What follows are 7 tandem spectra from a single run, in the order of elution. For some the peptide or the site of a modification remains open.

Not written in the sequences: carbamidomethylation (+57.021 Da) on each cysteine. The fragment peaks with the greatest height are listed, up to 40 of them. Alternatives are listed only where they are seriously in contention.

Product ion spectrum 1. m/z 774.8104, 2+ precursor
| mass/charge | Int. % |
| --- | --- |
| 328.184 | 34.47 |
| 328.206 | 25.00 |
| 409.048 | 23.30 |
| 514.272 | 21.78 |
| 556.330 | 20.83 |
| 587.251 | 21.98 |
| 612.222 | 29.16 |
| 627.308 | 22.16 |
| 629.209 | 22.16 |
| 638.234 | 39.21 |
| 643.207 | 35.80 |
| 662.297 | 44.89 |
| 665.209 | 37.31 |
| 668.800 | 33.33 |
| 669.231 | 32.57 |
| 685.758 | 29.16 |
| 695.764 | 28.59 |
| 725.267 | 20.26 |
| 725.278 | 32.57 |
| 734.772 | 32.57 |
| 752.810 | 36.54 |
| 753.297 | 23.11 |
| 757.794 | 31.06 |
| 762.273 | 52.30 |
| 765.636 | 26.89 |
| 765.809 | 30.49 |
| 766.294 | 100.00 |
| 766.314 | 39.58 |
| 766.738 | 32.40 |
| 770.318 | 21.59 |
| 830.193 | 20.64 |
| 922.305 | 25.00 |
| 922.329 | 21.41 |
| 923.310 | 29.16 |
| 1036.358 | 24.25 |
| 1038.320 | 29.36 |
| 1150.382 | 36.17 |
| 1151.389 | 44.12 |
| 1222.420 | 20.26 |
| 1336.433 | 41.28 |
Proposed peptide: VLDANNCDY(ph)EQK
Probability: 99%
Species: Homo sapiens
Precursor neutral mass: 1547.606 Da
Order not fixed by the main ion series: D8-K12
Assigned peaks: 328.184 [b3] | 627.308 [b6] | 725.267 [y11 2+] | 762.273 [y5] | 765.809 [precursor-H2O 2+] | 766.294 [precursor-NH3 2+] | 766.314 [precursor-H2O 2+ 13C] | 770.318 [b7-NH3] | 922.305 [y6] | 923.310 [y6 13C] | 1036.358 [y7] | 1150.382 [y8] | 1151.389 [y8 13C] | 1336.433 [y10]

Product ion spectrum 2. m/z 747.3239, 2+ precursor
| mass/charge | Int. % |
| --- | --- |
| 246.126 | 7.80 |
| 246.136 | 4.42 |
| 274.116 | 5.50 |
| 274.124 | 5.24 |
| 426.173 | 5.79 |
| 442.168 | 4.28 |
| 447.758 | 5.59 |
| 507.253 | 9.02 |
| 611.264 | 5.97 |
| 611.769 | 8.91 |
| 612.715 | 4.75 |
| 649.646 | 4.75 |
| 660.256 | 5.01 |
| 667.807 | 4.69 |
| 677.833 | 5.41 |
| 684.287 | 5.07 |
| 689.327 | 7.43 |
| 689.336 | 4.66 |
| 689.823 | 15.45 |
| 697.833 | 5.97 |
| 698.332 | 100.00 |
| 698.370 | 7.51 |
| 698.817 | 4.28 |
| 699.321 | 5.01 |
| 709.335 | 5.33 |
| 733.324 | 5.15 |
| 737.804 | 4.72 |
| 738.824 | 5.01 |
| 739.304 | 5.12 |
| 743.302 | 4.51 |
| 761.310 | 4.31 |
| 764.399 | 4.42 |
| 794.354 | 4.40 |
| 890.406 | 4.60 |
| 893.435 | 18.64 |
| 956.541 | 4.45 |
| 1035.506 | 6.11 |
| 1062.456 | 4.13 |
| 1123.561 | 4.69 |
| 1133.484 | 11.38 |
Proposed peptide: CLSAAEEKYS(ph)QK
Probability: 99%
Precursor neutral mass: 1492.633 Da
Order not fixed by the main ion series: C1-L2, A5-E7, K8-Y9, S10-K12
Assigned peaks: 246.126 [a2] | 274.124 [b2] | 442.168 [y3] | 507.253 [y4-H3PO4] | 698.332 [precursor-H3PO4 2+] | 733.324 [y5] | 743.302 [b7-H2O] | 761.310 [b7] | 764.399 [y6-H3PO4] | 893.435 [y7-H3PO4] | 1035.506 [y9-H3PO4] | 1062.456 [y8] | 1133.484 [y9]

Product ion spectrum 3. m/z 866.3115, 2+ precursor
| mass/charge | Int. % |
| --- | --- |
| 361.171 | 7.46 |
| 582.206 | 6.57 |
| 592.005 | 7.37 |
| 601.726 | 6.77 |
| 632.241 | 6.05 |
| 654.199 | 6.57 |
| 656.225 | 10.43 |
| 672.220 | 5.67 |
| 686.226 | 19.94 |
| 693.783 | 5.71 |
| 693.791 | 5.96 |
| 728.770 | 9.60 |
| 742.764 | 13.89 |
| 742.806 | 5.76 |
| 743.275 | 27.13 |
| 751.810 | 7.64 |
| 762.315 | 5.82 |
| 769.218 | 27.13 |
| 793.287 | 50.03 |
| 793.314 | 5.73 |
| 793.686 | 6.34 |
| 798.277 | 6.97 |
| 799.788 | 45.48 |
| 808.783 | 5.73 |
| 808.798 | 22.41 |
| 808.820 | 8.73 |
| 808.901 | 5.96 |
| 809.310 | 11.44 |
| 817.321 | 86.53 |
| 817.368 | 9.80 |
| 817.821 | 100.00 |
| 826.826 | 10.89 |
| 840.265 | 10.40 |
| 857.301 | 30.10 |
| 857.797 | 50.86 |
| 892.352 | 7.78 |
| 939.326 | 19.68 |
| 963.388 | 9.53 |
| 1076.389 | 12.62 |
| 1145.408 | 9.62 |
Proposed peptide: HGSY(ph)EDAVHS(ph)GALND
Probability: 98%
Species: Homo sapiens
Precursor neutral mass: 1730.608 Da
Order not fixed by the main ion series: H1-E5, S10-A12
Assigned peaks: 361.171 [y3] | 601.726 [b11-H3PO4 2+] | 654.199 [b5] | 656.225 [y6] | 686.226 [b12 2+] | 693.783 [b13-H3PO4 2+] | 742.764 [b13 2+] | 769.218 [b6] | 793.287 [y7] | 799.788 [b14 2+] | 817.321 [precursor-H3PO4 2+] | 817.821 [precursor-H3PO4 2+ 13C] | 840.265 [b7] | 857.301 [precursor-H2O 2+] | 857.797 [precursor-NH3 2+] | 892.352 [y8] | 939.326 [b8] | 963.388 [y9] | 1076.389 [b9] | 1145.408 [b10-H3PO4]

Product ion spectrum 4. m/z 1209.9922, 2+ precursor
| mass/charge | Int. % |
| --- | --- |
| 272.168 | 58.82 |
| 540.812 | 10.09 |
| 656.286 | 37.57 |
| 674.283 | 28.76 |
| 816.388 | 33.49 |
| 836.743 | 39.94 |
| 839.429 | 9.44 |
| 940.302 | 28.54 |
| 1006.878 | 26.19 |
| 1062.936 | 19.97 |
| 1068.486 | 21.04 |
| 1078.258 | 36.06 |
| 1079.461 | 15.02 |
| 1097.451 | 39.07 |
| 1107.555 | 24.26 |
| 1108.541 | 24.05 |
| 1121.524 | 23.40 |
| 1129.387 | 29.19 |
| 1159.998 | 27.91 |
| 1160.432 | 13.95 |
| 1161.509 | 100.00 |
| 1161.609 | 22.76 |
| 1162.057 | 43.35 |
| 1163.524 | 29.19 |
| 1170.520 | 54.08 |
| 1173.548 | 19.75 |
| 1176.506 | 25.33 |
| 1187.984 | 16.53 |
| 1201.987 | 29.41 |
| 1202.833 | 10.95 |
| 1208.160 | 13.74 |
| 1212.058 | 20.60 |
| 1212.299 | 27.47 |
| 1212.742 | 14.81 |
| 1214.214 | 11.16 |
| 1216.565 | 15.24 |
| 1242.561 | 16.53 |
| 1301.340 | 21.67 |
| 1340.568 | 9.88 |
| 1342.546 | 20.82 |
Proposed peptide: MPTQSEEEKLS(ph)PS(ph)PTTEDPR
Probability: 35%
Close rivals: MPTQSEEEKLS(ph)PSPTT(ph)EDPR - 15%; MPTQSEEEKLS(ph)PSPT(ph)TEDPR - 10%
Positional isomers that this scan does not fully resolve.
Precursor neutral mass: 2417.970 Da
Assigned peaks (top candidate): 272.168 [y2] | 674.283 [b6] | 1079.461 [y9] | 1173.548 [b10] | 1242.561 [b11-H3PO4] | 1340.568 [b11]

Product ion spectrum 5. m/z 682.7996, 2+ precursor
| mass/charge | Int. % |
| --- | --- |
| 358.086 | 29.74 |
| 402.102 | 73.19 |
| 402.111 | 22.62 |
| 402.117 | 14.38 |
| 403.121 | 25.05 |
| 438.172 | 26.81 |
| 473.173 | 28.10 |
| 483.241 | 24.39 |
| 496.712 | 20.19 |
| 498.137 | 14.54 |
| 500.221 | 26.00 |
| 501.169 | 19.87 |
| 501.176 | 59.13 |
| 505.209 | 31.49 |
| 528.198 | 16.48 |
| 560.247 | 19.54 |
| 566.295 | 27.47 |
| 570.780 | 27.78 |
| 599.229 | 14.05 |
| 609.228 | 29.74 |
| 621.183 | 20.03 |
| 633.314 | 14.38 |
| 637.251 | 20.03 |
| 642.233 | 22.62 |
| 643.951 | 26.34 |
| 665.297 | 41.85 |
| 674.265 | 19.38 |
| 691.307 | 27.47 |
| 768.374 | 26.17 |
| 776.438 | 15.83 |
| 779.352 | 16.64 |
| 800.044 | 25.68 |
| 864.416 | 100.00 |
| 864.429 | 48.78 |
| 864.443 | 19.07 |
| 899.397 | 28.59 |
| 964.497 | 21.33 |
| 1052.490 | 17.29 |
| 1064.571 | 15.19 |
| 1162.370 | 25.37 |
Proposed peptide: TGY(ph)VPSNYVER
Probability: 90%
Species: Homo sapiens
Precursor neutral mass: 1363.585 Da
Order not fixed by the main ion series: T1-Y3, P5-N7, Y8-R11
Assigned peaks: 402.102 [b3] | 501.176 [b4] | 566.295 [y4] | 864.416 [y7]

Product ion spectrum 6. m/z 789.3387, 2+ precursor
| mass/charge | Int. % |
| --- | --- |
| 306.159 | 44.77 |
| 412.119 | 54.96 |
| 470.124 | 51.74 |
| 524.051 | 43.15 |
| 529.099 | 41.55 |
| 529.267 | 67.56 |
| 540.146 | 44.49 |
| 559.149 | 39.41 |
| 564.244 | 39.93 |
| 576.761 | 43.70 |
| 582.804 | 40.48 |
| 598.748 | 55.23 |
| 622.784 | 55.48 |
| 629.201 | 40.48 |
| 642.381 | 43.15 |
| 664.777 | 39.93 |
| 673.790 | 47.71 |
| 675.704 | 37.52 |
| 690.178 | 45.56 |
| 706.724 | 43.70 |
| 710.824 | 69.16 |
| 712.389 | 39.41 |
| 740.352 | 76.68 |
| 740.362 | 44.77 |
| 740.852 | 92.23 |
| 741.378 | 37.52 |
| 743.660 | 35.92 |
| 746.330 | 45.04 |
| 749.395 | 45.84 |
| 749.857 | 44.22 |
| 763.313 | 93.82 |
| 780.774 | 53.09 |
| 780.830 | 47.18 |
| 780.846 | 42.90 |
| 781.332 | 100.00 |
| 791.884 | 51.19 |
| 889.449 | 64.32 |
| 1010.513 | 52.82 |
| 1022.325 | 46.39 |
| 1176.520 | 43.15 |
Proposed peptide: SRLGDLY(ph)EEEMR
Probability: 80%
Close rivals: S(ph)RLGDLYEEEMR - 10%
Positional isomers that this scan does not fully resolve.
Species: Homo sapiens
Precursor neutral mass: 1576.663 Da
Assigned peaks (top candidate): 306.159 [y2] | 529.267 [b5] | 564.244 [y4] | 740.352 [precursor-H3PO4 2+] | 740.852 [precursor-H3PO4 2+ 13C] | 780.830 [precursor-NH3 2+]

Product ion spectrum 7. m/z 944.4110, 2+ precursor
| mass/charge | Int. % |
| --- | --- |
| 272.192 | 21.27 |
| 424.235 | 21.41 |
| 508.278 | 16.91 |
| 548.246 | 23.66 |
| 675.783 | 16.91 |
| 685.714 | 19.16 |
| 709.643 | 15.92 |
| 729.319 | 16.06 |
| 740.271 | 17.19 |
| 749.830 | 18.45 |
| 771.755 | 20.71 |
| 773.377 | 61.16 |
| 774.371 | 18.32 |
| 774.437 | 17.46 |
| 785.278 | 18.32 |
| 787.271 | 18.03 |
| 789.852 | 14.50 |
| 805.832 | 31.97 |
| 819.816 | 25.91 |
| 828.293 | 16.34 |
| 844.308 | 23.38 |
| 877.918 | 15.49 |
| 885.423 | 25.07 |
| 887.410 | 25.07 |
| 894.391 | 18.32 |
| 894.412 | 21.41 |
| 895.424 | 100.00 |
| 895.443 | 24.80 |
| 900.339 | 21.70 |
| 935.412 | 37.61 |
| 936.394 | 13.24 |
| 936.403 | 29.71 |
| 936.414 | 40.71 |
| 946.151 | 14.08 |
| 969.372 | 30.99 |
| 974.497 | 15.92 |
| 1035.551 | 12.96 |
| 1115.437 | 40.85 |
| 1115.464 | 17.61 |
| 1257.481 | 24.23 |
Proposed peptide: KNSS(ph)QDDLFPTSDTPR
Probability: 35%
Close rivals: KNS(ph)SQDDLFPTSDTPR - 25%
Positional isomers that this scan does not fully resolve.
Precursor neutral mass: 1886.807 Da
Assigned peaks (top candidate): 740.271 [b6] | 773.377 [y7] | 895.424 [precursor-H3PO4 2+] | 935.412 [precursor-H2O 2+] | 1115.437 [b9]

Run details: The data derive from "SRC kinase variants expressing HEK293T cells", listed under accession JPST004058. Sample source (organism): Homo sapiens. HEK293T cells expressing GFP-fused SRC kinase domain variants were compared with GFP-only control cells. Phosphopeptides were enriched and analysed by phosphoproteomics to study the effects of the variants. Experimental condition: strain: HEK293T; material: cell lysate; extract: TiO2 phosphopeptide enrichment. Enzymatic digestion was performed using trypsin.